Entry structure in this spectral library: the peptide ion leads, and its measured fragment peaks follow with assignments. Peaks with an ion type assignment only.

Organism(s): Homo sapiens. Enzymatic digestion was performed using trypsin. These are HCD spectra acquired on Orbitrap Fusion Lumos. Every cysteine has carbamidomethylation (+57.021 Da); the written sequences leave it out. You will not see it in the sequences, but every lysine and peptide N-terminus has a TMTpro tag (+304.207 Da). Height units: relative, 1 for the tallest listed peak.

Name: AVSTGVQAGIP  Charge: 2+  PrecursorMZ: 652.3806
116.071		0.111 (y1)
157.097		0.020 (int GV)
200.103		0.133 (int QA)
228.134		0.057 (int VQ)
229.155		0.032 (y2)
257.125		0.108 (int QAG)
285.156		0.029 (int GVQ)
376.252		0.085 (b1)
386.204		0.021 (int TGVQ)
475.320		0.207 (b2)
544.342		0.049 (b3-H2O)
562.352		0.128 (b3)
645.390		0.052 (b4-H2O)
663.400		0.135 (b4)
702.411		0.083 (b5-H2O)
720.422		1.000 (b5)
791.495		0.099 (a6)
801.479		0.048 (b6-H2O)
819.490		0.692 (b6)
947.548		0.142 (b7)
1018.585		0.082 (b8)
1075.606		0.349 (b9)
Match confidence: 99%

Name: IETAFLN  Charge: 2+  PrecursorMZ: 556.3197
116.034		0.016 (y1-NH3)
120.081		0.982 (F immonium)
229.118		0.125 (y2-NH3)
233.165		0.125 (int FL-CO)
246.145		0.268 (y2)
261.160		0.055 (int FL)
305.215		0.077 (tag ion)
390.304		0.077 (a1)
418.299		0.278 (b1)
519.347		0.016 (a2)
547.342		0.207 (b2)
620.395		0.026 (a3)
630.379		0.196 (b3-H2O)
648.389		0.391 (b3)
691.431		0.111 (a4)
701.415		0.126 (b4-H2O)
719.426		1.000 (b4)
838.499		0.124 (a5)
866.494		0.306 (b5)
Match confidence: 95%

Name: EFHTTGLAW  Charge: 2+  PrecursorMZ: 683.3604
110.072		0.106 (H immonium)
159.092		0.030 (W immonium)
205.097		0.091 (y1)
242.114		0.088 (int TTG-H2O)
260.124		0.022 (int TTG)
272.160		0.047 (int TGL)
276.134		0.090 (y2)
285.135		0.020 (int FH)
343.198		0.026 (int TGLA)
401.215		0.157 (b4-H2O++)
410.220		0.305 (b4++)
434.257		0.160 (b1)
451.738		0.260 (b5-H2O++)
460.744		0.095 (b5++)
480.249		1.000 (b6-H2O++)
489.254		0.760 (b6++)
536.791		0.110 (b7-H2O++)
545.796		0.191 (b7++)
553.331		0.033 (a2)
572.309		0.060 (b8-H2O++)
581.324		0.334 (b2)
690.389		0.110 (a3)
718.384		0.248 (b3)
791.437		0.024 (a4)
819.430		0.051 (b4)
959.489		0.020 (b6-H2O)
977.499		0.056 (b6)
1062.588		0.022 (a7)
1090.583		0.030 (b7)
Match confidence: 99%

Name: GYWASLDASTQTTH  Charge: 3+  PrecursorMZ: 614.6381
110.071		0.089 (H immonium)
156.077		0.407 (y1)
159.076		0.078 (int AS)
159.092		0.434 (W immonium)
173.128		0.259 (int SL-CO)
183.113		0.039 (int SL-H2O)
201.123		0.108 (int SL)
229.118		0.098 (int LD)
230.113		0.082 (int TQ)
239.114		0.073 (y2-H2O)
256.093		0.036 (int DAS-H2O)
257.124		0.250 (y2)
274.103		0.040 (int DAS)
305.214		0.044 (tag ion)
316.150		0.169 (int SLD)
358.172		0.197 (y3)
362.236		0.145 (b1)
387.187		0.043 (int ASLD)
468.220		0.042 (y4-H2O)
469.204		0.121 (y4-NH3)
486.231		0.058 (y4)
497.304		0.154 (a2)
525.299		1.000 (b2)
587.278		0.158 (y5)
656.300		0.058 (y6-H2O)
674.309		0.277 (y6)
683.383		0.175 (a3)
711.378		0.742 (b3)
727.337		0.040 (y7-H2O)
745.346		0.220 (y7)
754.419		0.046 (a4)
782.415		0.529 (b4)
841.450		0.043 (a5)
842.363		0.089 (y8-H2O)
851.436		0.645 (b5-H2O)
860.373		0.474 (y8)
869.447		0.343 (b5)
973.455		0.077 (y9)
1060.487		0.085 (y10)
1097.555		0.057 (b7)
Match confidence: 99%